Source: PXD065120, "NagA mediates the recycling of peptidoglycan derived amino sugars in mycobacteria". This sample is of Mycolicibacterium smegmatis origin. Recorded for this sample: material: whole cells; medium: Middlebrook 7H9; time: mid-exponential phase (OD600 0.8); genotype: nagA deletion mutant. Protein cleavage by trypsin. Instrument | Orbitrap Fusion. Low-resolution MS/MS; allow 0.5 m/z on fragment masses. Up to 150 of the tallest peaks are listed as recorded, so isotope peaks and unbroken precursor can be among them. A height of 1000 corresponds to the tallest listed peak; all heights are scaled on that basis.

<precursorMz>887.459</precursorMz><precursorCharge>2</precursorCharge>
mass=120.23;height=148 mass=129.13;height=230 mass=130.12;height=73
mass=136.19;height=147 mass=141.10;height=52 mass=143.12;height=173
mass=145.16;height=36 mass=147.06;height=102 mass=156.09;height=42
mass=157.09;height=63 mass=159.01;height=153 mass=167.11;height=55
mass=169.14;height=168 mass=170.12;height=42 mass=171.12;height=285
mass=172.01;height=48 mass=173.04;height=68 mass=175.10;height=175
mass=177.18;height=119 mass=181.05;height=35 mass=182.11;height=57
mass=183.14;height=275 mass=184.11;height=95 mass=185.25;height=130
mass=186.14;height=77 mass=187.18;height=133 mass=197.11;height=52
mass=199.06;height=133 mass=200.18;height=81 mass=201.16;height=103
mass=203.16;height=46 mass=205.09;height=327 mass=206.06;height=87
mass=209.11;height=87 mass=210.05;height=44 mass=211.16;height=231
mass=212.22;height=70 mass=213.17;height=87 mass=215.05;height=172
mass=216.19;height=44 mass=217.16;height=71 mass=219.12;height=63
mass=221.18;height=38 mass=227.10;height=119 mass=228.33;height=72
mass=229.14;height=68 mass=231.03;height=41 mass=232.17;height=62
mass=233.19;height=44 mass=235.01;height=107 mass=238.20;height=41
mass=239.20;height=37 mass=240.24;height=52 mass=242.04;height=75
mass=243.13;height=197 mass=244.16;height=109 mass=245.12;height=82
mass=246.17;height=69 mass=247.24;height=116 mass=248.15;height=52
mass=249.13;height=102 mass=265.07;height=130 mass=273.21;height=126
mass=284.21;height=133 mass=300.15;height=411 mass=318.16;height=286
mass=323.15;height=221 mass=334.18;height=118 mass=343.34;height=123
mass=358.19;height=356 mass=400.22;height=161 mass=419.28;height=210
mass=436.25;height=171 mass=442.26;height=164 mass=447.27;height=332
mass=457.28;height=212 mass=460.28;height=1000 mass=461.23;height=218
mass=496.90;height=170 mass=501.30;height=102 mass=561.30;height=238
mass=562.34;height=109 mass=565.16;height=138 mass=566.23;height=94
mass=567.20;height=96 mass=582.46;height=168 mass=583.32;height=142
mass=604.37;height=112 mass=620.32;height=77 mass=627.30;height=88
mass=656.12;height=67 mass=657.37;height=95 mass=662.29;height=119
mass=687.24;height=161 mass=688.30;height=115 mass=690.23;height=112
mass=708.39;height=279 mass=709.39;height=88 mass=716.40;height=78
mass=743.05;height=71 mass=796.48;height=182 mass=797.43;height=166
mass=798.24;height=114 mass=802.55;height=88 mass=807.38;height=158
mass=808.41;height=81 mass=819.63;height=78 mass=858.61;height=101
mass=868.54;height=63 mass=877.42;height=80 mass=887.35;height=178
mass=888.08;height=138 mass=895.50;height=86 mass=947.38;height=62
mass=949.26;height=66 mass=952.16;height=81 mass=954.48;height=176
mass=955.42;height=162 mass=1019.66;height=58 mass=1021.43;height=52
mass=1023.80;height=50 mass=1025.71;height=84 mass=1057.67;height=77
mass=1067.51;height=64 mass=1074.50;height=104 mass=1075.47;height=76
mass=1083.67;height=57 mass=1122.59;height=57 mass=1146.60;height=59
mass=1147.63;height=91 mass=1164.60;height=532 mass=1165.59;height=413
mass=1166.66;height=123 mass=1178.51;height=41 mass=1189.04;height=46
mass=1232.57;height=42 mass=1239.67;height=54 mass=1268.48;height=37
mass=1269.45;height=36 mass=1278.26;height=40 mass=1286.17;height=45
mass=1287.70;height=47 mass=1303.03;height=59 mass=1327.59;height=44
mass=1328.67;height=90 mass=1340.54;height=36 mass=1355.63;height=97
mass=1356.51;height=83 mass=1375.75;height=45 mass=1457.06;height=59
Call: FGIEYPIFVFTPSEK [near certain, 99%]
Chemical formula: C88H124N16O23 | Monoisotopic mass: 1772.9025 Da | Intensity explained: 33% | Source protein: 2-nitropropane dioxygenase NPD (MSMEI_5753, I7G986) | Location: 9-23 | Precursor neutral mass: 1772.903 Da | Stretches of unproven order: F1-G2, P12-E14
Annotated peaks: 460.28 = y4, 1164.60 = y10, 1165.59 = y10 M+1, 300.15 = b3-H2O, 447.27 = b4, 205.09 = b2, 318.16 = b3, 708.39 = y6, 561.30 = y5, 129.13 = y1-H2O, 461.23 = y4 M+1, 419.28 = a4, 954.48 = y8, 442.26 = y4-H2O, 807.38 = y7, 136.19 = imm Y, 187.18 = b2-H2O, 177.18 = a2, 562.34 = y5 M+1, 147.06 = y1, 1147.63 = y10-NH3, 709.39 = y6 M+1, 808.41 = y7 M+1, 1067.51 = y9, 1146.60 = y10-H2O